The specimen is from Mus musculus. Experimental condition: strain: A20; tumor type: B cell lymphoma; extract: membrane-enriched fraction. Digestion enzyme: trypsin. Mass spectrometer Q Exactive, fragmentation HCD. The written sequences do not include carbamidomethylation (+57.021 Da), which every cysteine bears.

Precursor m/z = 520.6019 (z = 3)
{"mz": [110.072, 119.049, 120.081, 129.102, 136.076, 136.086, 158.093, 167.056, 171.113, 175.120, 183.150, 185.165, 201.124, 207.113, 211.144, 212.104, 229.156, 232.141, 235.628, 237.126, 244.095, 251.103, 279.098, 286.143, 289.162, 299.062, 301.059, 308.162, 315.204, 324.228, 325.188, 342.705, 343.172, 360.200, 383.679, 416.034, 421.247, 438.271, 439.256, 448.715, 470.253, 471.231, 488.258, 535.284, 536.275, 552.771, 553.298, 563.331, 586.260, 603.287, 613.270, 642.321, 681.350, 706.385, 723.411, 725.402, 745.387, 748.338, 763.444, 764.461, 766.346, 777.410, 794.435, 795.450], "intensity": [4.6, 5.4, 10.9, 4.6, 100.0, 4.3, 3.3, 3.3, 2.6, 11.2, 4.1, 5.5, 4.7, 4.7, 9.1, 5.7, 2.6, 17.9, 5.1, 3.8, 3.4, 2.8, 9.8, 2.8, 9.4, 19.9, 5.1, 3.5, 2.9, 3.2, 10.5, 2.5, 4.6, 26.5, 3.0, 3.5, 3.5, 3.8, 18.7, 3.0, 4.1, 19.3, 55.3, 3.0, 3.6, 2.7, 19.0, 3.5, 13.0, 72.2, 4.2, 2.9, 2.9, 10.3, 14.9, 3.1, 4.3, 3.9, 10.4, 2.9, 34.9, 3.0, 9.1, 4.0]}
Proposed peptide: NPLLDLGAYDQQGR (prob. 99%)
Modified residues: none
Precursor mass error: +6.3 ppm
Intensity explained: 77%
Bond coverage: 11 of 13
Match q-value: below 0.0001
Protein: Nuclear pore membrane glycoprotein 210 (Nup210, Q9QY81)
Species: Mus musculus
Measured neutral mass: 1558.784 Da
Labelled peaks:
136.076	imm. Y
158.093	y1-17
171.113	int. LG
175.120	y1
183.150	int. PL-28
211.144	int. PL
212.104	b2
232.141	y2
244.095	int. DQ
251.103	int. YD-28
279.098	int. YD
286.143	int. DLG
308.162	b3-17
324.228	int. PLL
325.188	b3
343.172	y3-17
360.200	y3
383.679	y6^2
421.247	b4-17
438.271	b4
439.256	int. PLLD
471.231	y4-17
488.258	y4
535.284	b5-18
536.275	b5-17
553.298	b5
586.260	y5-17
603.287	y5
706.385	b7-17
723.411	b7
748.338	y6-18
766.346	y6
777.410	b8-17
794.435	b8